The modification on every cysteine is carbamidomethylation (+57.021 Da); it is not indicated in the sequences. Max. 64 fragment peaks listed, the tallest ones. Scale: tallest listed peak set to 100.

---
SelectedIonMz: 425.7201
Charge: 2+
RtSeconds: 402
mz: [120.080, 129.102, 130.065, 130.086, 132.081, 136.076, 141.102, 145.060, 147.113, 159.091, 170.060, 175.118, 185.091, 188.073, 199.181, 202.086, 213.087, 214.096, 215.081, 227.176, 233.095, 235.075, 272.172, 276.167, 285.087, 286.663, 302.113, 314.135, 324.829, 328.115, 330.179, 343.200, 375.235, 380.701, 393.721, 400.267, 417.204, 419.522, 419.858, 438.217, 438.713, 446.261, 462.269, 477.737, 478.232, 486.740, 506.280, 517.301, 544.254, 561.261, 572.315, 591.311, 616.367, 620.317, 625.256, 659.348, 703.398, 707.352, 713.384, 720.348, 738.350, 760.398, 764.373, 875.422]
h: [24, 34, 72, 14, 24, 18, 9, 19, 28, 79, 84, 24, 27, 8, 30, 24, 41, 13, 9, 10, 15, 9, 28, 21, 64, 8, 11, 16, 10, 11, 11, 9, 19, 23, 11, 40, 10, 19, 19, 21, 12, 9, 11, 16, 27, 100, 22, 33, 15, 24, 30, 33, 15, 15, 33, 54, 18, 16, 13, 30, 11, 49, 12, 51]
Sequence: M(+15.99)SVAEAVK
ID confidence: fairly confident
Molecular formula: C35H63N9O13S
Theoretical neutral mass: 849.4266 Da
Intensity explained: 12%
Bonds covered: 5 of 7
Residues the ladder does not order: E5-V7
Peak identities: 147.113 (y(1)); 446.261 (y(4)); 517.301 (y(5)); 616.367 (y(6)); 703.398 (y(7)); 235.075 (b(2)); 129.102 (y(1)-H2O); 130.086 (y(1)-NH3); 343.200 (y(7)-H2O^2+); 393.721 (prec-CH4SO^2+); 417.204 (prec-NH3^2+)
Apparently also in the isolation window: WDPDTSGDKPR [z=3] - 175.118 (y(1)); 272.172 (y(2)); 302.113 (b(2)); 400.267 (y(3)); 572.315 (y(5)); 659.348 (y(6)); 760.398 (y(7)); 875.422 (y(8))

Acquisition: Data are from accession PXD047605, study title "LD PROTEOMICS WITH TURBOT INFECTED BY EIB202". Organism(s): Scophthalmus maximus. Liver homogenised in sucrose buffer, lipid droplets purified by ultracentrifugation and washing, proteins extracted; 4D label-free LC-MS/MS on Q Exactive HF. The sample: material: liver lipid droplets; time: 48 hours post-injection; treatment: PBS injection (control). The peptides come from proteins digested with trypsin. Spectra from Q Exactive HF, fragmentation method HCD.